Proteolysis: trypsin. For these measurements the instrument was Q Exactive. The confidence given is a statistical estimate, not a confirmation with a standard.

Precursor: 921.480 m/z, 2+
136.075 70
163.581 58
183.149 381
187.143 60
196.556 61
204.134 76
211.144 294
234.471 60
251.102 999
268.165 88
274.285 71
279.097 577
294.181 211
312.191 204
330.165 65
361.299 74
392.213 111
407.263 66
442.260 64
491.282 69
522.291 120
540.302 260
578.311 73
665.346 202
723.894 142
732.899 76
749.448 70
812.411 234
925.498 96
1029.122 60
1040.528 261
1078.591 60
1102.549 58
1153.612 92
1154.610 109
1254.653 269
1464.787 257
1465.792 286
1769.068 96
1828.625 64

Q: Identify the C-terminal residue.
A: Lysine [K].

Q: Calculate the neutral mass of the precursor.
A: 1840.945 Da, found by subtracting 1.00728 from the m/z and multiplying the difference by 2.

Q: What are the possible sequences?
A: DYVPLTLDIFSSVTSGK
Est. probability: 0.99
Other candidates: -

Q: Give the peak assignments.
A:
m/z 204.13: y2
m/z 392.21: y4
m/z 491.28: y5
m/z 578.31: y6
m/z 665.35: y7
m/z 812.41: y8
m/z 925.50: y9
m/z 1040.53: y10
m/z 1153.61: y11
m/z 1254.65: y12
m/z 1464.79: y14
m/z 732.90: y14++
m/z 279.10: b2
m/z 723.89: y14-H2O++
m/z 251.10: a2
m/z 183.15: PL-CO internal
m/z 211.14: PL internal
m/z 294.18: PLT-H2O internal
m/z 312.19: PLT internal
m/z 330.17: TLD internal
m/z 540.30: PLTLD internal
m/z 136.08: imm Y
m/z 1154.61: y11 isotope
m/z 1465.79: y14 isotope

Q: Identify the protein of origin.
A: long-chain-fatty-acid--CoA ligase (LOC115587047, A0A671VXI1), residues 595 to 611.

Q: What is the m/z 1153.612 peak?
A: The ion y11 gives the peak at m/z 1153.612; it corresponds to the last 11 residues (LDIFSSVTSGK), charge 1+.

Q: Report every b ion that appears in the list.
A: b2.